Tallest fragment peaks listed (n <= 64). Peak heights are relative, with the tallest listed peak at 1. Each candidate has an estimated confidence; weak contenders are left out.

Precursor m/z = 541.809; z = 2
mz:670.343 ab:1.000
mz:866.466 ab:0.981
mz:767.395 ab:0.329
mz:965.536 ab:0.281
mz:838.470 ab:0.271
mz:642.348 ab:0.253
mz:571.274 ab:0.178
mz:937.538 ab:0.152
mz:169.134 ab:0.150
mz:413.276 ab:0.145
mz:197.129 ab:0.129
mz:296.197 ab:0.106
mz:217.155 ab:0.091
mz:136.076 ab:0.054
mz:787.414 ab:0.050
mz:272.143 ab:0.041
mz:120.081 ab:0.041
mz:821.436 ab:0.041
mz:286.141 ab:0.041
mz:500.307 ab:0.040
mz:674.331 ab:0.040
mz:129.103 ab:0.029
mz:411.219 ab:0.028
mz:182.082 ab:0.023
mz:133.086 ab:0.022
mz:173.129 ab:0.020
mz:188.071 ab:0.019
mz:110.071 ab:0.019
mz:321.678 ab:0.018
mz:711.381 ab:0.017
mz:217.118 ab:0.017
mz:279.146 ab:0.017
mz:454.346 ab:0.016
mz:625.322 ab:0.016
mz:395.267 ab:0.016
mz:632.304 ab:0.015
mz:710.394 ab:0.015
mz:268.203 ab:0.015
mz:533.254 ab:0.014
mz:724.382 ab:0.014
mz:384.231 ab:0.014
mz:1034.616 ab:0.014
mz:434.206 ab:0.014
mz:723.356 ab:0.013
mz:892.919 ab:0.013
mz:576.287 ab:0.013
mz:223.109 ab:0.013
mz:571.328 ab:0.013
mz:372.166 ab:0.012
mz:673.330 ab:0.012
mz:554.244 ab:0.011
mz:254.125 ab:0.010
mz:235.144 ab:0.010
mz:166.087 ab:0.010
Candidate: NRYHVPVVV
P(correct): 99%
Next best: none
PTMs: none | Formula: C50H79N15O12 | Theoretical neutral mass: 1081.6033 Da | Backbone bonds with an ion: 5 of 8 | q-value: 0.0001 | Protein match: Dolichyl-diphosphooligosaccharide--protein glycosyltransferase subunit 2 (RPN2, P04844) | Neutral mass: 1081.603 Da | Order not fixed by the main ion series: N1-H4
Ion assignments: 110.07 is H immonium, 136.08 is Y immonium, 169.13 is int(VP-CO), 197.13 is int(VP), 217.16 is y(2), 254.13 is b(2)-NH3, 286.14 is b(4)^2+, 296.20 is int(VPV), 395.27 is y(4)-H2O, 413.28 is y(4), 554.24 is b(4)-NH3, 571.27 is b(4), 642.35 is a(5), 670.34 is b(5), 767.40 is b(6), 838.47 is a(7), 866.47 is b(7), 937.54 is a(8), 965.54 is b(8)

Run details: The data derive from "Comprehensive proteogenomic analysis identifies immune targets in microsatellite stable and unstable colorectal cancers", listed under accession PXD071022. The analysed material came from Homo sapiens. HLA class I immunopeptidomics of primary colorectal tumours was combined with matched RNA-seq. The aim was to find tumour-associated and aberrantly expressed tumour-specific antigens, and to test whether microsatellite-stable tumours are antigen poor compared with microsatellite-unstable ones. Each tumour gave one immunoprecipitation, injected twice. No enzymatic digestion preceded the measurement of these peptides. What were the spectra measured on? Orbitrap Ascend.